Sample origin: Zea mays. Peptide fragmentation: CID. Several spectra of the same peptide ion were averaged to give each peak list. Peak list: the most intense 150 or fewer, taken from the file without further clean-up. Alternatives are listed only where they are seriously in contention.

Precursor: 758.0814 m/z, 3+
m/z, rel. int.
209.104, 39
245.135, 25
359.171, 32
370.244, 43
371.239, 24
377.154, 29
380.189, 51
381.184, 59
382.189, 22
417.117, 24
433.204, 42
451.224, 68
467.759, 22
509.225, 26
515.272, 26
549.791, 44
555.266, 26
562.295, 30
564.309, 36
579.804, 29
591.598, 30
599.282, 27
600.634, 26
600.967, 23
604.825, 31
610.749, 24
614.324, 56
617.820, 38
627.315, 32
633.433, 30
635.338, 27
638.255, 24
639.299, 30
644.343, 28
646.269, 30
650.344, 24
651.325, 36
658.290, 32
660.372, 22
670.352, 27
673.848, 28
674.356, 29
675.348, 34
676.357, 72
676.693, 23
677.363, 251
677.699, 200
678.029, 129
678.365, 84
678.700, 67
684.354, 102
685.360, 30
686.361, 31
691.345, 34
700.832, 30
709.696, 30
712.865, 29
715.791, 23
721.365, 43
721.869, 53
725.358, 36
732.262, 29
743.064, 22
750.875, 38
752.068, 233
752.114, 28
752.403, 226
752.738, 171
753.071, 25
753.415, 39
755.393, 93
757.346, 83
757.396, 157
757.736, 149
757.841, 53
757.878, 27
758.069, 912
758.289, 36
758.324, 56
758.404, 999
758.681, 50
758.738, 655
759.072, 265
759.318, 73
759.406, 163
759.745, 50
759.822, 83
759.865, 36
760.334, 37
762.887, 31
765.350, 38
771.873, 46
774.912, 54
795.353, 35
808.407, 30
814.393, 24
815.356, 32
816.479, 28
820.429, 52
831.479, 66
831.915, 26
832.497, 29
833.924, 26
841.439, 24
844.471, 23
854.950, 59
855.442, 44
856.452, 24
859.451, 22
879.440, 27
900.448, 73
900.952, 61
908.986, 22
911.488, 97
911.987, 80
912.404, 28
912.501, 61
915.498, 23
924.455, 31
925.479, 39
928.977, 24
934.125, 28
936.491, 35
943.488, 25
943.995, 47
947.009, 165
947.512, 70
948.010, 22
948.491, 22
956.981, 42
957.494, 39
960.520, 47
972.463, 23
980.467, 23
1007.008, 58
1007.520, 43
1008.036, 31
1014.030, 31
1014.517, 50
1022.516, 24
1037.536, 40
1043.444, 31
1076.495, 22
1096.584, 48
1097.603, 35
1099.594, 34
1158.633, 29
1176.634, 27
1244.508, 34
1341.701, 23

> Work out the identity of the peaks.
y8 (831.479) | y9 +E (960.520) | y12 2+ +LEH (670.352) | y16 2+ (854.950) | y17 2+ +L (911.488) | y18 2+ +A (947.009) | y19 3+ +H (677.363) | b3 +ELH (380.189) | b4 +A (451.224) | b5 +L (564.309) | b6 +A (635.338) | b8 +NA (820.429) | b13 2+ (721.365) | b14 2+ +T (771.873) | b19 2+ (1007.008) | y3-H2O (370.244) | y9-NH3 (943.488) | b4-H2O (433.204) | b9-H2O (915.498) | b10-NH3 2+ (515.272) | b11-NH3 2+ (579.804) | b14-H2O 2+ (762.887) | p-H2O 3+ (752.068) | p 3+ (758.069) | internal-LEHE (509.225) | y19 3+ isotope (677.699) | y19 3+ 2nd isotope (678.029) | y19 3+ 3rd isotope (678.365) | b13 2+ isotope (721.869) | p-H2O 3+ isotope (752.403) | p-H2O 3+ 2nd isotope (752.738) | p-H2O 3+ 3rd isotope (753.071) | p 3+ isotope (758.404) | p 3+ 2nd isotope (758.738) | p 3+ 3rd isotope (759.072) | y16 2+ isotope (855.442) | y17 2+ isotope (911.987) | y17 2+ 2nd isotope (912.501) | y18 2+ isotope (947.512) | y18 2+ 2nd isotope (948.010) | b19 2+ isotope (1007.520) | b19 2+ 2nd isotope (1008.036)

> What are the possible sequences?
ELHALANALLEHETLTGAQIK - firm, 99%